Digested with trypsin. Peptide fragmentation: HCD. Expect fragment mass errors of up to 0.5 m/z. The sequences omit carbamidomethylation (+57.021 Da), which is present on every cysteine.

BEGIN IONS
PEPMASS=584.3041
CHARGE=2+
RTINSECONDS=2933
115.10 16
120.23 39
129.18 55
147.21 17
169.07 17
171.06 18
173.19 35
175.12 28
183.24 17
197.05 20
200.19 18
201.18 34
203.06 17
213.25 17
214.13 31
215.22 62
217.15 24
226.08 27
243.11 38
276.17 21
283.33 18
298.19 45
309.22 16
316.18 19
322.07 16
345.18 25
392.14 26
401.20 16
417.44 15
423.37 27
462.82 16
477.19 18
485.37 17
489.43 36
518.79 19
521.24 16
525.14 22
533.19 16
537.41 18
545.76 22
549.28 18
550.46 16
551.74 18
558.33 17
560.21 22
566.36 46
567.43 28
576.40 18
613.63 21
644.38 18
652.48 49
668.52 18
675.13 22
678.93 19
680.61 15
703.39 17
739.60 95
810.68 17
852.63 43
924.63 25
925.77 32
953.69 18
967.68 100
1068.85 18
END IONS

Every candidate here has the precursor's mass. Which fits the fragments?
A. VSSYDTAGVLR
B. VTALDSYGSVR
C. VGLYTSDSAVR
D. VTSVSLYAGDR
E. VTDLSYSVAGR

Final answer: E, VTDLSYSVAGR. b and y ion matches: 3 for A, 6 for B, 3 for C, 4 for D and 10 for E.

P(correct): 0.99
Peak labels:
* 967.68 = y9
* 739.60 = y7
* 652.48 = y6
* 298.19 = b3-H2O
* 852.63 = y8
* 489.43 = y5
* 173.19 = a2
* 201.18 = b2
* 214.13 = y2-H2O
* 175.12 = y1
* 316.18 = b3
* 1068.85 = y10
* 183.24 = b2-H2O